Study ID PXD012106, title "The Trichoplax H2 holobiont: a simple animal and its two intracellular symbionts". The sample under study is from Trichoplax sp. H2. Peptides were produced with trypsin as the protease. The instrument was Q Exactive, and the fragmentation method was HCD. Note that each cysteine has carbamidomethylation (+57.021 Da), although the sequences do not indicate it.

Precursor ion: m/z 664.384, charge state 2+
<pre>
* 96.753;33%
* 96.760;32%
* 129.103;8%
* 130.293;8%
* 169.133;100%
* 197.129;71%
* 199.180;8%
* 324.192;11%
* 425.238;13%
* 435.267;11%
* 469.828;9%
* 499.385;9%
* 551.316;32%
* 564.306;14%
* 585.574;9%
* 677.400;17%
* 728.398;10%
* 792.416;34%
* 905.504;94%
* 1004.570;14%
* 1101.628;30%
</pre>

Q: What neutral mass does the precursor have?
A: The m/z less the proton mass (1.00728), all multiplied by 2, is 1326.753 Da.

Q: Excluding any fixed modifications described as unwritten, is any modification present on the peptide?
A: Yes, namely acetylation on the N-terminus.

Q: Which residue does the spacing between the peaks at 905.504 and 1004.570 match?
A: A residue mass of 99.068, that of valine (V), matches the observed gap of 99.066.

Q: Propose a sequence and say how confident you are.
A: (+42.01)-ALPVLDLELFR (99%)

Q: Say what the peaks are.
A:
m/z 169.133: internal-PV-28
m/z 197.129: internal-PV
m/z 324.192: b3
m/z 425.238: internal-PVLD
m/z 435.267: y3
m/z 551.316: y9^2+
m/z 564.306: y4
m/z 677.400: y5
m/z 792.416: y6
m/z 905.504: y7
m/z 1004.570: y8
m/z 1101.628: y9

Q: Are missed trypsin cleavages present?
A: No missed sites.

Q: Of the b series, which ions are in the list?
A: b3.